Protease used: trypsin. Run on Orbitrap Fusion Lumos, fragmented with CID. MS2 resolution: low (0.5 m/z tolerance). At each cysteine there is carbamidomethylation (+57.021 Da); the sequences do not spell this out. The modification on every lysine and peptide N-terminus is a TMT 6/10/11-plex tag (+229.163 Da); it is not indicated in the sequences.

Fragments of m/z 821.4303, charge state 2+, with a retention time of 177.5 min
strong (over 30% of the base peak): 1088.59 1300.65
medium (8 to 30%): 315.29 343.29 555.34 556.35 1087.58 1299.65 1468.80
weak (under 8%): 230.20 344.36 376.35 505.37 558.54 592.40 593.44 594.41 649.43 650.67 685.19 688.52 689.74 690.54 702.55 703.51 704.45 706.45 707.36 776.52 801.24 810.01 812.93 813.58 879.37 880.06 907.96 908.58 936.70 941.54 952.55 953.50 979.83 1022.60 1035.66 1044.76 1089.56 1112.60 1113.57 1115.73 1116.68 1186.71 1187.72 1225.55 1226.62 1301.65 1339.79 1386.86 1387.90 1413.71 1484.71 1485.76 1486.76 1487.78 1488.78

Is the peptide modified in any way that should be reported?
No, nothing to report.

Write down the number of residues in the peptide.
Number of residues: 11.

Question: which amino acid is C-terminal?
Arginine, i.e. R.

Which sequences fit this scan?
LPDFSYCILER
ID confidence: 99%

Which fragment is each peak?
a(1) 315.29
b(1) 343.29
b(3) 555.34
b(3) isotope 556.35
y(5) 690.54
b(4) 702.55
b(6) 952.55
y(8) 1087.58
b(7) 1112.60
b(8) 1225.55
y(10) 1299.65

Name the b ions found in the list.
b1, b3, b4, b6, b7 and b8.

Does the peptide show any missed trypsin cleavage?
None.

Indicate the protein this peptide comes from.
General transcription factor 3C polypeptide 1 (GTF3C1, Q12789), residues 173 to 183.

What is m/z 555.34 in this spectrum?
m/z 555.34 is due to b(3), that is, the first 3 residues (LPD), charge 1+.